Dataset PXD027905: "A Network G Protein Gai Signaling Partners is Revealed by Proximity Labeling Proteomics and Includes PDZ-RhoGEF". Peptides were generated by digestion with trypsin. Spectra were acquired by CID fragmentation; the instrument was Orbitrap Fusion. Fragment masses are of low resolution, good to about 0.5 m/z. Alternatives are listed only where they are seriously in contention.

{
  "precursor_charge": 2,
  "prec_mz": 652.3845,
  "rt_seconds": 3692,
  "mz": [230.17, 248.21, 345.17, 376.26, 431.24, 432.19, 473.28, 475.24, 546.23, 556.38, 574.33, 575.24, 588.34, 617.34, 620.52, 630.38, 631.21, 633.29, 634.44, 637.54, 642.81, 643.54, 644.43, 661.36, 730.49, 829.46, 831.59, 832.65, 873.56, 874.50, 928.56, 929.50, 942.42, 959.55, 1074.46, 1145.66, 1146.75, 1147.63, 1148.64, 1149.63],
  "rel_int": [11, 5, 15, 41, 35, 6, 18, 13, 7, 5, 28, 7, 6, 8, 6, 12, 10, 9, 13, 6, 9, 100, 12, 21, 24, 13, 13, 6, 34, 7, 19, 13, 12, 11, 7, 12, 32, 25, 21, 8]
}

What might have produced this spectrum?
(tmt)-DQTSPAVK(tmt) (prob. 99%)

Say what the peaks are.
- 345.17: b1
- 376.26: y1
- 473.28: b2
- 475.24: y2
- 556.38: b3-H2O
- 574.33: b3
- 575.24: b3 M+1
- 661.36: b4
- 730.49: y5
- 829.46: b6
- 831.59: y6
- 832.65: y6 M+1
- 928.56: b7
- 929.50: b7 M+1
- 959.55: y7

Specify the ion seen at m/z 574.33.
What appears at m/z 574.33 is b3, namely the first 3 residues (DQT), charge 1+.